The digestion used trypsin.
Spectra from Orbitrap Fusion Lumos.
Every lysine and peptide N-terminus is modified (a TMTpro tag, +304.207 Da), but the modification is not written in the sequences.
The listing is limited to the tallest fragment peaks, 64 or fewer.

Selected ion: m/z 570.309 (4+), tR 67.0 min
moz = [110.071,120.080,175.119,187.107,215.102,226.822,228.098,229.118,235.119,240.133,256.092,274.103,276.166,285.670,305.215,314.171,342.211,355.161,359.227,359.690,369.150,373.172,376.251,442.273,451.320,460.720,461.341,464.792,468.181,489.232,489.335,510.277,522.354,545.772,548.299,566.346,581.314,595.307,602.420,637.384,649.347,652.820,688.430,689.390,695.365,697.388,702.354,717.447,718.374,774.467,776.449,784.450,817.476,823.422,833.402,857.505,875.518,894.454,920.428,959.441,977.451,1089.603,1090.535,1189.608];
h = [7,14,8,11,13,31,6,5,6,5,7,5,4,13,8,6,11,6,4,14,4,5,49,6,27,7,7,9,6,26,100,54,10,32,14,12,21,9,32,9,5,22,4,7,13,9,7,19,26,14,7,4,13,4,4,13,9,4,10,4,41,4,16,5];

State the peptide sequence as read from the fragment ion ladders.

Precursor at m/z 570.309 and 4+, hence neutral mass 2277.207 Da.

y ions in order from the C-terminus, measured from water plus a proton (19.018):
y1 175.119: +156.101 = R
y2 276.166: +101.047 = T
y4 510.277: +234.111 = a gap, perhaps A + Y, or F + S, or H + P
y5 581.314: +71.037 = A
y6 718.374: +137.060 = H
y7 833.402: +115.028 = D
y8 920.428: +87.026 = S
y9 977.451: +57.023 = G
y10 1090.535: +113.084 = L/I
y11 1189.608: +99.073 = V
From the final y ion to the full peptide (MH+): 1088.61 = a gap, not read here

Start at 1.007 (a proton) and follow the b series from the N-terminus:
b1 376.251: +375.244 = A with the terminal +304.21
b2 489.335: +113.084 = L/I
b3 602.420: +113.085 = L/I
b4 717.447: +115.027 = D
b5 774.467: +57.020 = G
b6 875.518: +101.051 = T
b8 1089.603: +214.085 = a gap, perhaps D + V

These steps get as far as ALLDGT<214.085>VLGSDHA<234.111>TR, leaving the gaps open. L = Leu or Ile.

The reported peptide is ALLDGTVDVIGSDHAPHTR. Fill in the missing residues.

- VD: calculated 214.095, observed 214.085
- PH: calculated 234.112, observed 234.111
Whole peptide: calculated 2277.204 Da, measured 2277.207.

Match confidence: 99%
Fragment assignments:
- 110.071: imm(H)
- 175.119: y1
- 187.107: VD-28 internal
- 215.102: VD internal
- 229.118: LD internal
- 235.119: PH internal
- 256.092: DGT-18 internal
- 274.103: DGT internal
- 276.166: y2
- 305.215: cleaved tag
- 314.171: VDV internal
- 359.690: y6^2
- 373.172: DGTV internal
- 376.251: b1
- 460.720: y8^2
- 461.341: a2
- 489.232: y9^2
- 489.335: b2
- 510.277: y4
- 545.772: y10^2
- 581.314: y5
- 595.307: y11^2
- 602.420: b3
- 652.820: y12^2
- 702.354: y13^2
- 717.447: b4
- 718.374: y6
- 774.467: b5
- 833.402: y7
- 857.505: b6-18
- 875.518: b6
- 920.428: y8
- 959.441: y9-18
- 977.451: y9
- 1089.603: b8
- 1090.535: y10
- 1189.608: y11